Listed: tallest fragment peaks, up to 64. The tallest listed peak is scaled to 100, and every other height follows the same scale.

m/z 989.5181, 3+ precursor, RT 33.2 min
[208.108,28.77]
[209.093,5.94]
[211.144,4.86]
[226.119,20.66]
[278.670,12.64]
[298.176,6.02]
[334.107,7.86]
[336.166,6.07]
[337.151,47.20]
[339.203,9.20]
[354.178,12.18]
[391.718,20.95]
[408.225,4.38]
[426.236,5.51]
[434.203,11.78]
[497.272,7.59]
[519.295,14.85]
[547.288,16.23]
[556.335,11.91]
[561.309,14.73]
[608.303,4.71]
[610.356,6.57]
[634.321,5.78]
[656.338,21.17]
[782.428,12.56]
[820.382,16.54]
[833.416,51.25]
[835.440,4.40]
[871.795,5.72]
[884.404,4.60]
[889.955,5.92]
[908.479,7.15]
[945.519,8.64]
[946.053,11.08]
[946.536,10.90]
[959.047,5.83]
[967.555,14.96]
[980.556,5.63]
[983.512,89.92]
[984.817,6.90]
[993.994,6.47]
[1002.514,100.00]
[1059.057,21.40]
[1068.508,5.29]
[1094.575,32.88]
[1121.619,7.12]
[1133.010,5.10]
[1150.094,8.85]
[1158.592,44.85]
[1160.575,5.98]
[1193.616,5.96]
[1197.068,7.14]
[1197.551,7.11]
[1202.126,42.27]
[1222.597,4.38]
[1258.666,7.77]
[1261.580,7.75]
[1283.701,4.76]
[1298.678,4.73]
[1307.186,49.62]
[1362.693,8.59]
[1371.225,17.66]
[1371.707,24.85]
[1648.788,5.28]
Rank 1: QPQPLSQALPQLPGSSSEPLEPEPGRAR
Match probability: 90%
Mods: none | Error: +2.3 ppm | Share of listed intensity explained: 79% | Cleavages seen: 13 of 27 | Source protein: Prolyl hydroxylase EGLN2 (EGLN2, Q96KS0) | Organism: Homo sapiens | Precursor neutral mass: 2965.532 Da | Cleavage: one end was not made by the enzyme | Stretches of unproven order: Q1-P2, P10-Q11, P13-E18, P19-E21, P22-E23, P24-R28
Ion assignments:
[208.108,28.77] = b2-H2O
[209.093,5.94] = b2-NH3
[211.144,4.86] = internal PL
[226.119,20.66] = b2
[278.670,12.64] = y5^2
[298.176,6.02] = internal PLS
[334.107,7.86] = unknown
[336.166,6.07] = b3-H2O
[337.151,47.20] = b3-NH3
[339.203,9.20] = internal QPL
[354.178,12.18] = b3
[391.718,20.95] = y7^2
[408.225,4.38] = unknown
[426.236,5.51] = internal QPLS
[434.203,11.78] = b4-NH3
[497.272,7.59] = internal PLSQA
[519.295,14.85] = unknown
[547.288,16.23] = b5-NH3
[556.335,11.91] = y5
[561.309,14.73] = y10^2
[608.303,4.71] = unknown
[610.356,6.57] = internal PLSQAL
[634.321,5.78] = b6-NH3
[656.338,21.17] = unknown
[782.428,12.56] = y7
[820.382,16.54] = unknown
[833.416,51.25] = y16^2
[835.440,4.40] = unknown
[871.795,5.72] = y25^3
[884.404,4.60] = unknown
[889.955,5.92] = y17^2
[908.479,7.15] = unknown
[945.519,8.64] = b9-H2O
[946.053,11.08] = unknown
[946.536,10.90] = unknown
[959.047,5.83] = unknown
[967.555,14.96] = unknown
[980.556,5.63] = unknown
[983.512,89.92] = prec-H2O^3
[984.817,6.90] = unknown
[993.994,6.47] = y19-NH3^2
[1002.514,100.00] = y19^2
[1059.057,21.40] = y20^2
[1068.508,5.29] = unknown
[1094.575,32.88] = y21^2
[1121.619,7.12] = y10
[1133.010,5.10] = unknown
[1150.094,8.85] = y22-NH3^2
[1158.592,44.85] = y22^2
[1160.575,5.98] = unknown
[1193.616,5.96] = y23-NH3^2
[1197.068,7.14] = unknown
[1197.551,7.11] = unknown
[1202.126,42.27] = y23^2
[1222.597,4.38] = unknown
[1258.666,7.77] = y24^2
[1261.580,7.75] = unknown
[1283.701,4.76] = b12-H2O
[1298.678,4.73] = y25-NH3^2
[1307.186,49.62] = y25^2
[1362.693,8.59] = y26-NH3^2
[1371.225,17.66] = y26^2
[1371.707,24.85] = unknown
[1648.788,5.28] = y16-NH3

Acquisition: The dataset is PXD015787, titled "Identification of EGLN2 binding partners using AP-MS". Sample origin: Homo sapiens. Sample conditions: material: cell lysate GST pull-down; extract: GST affinity purification, tryptic peptides. The protease here was trypsin. The fragmentation method was HCD, and the measurements were made on Q Exactive.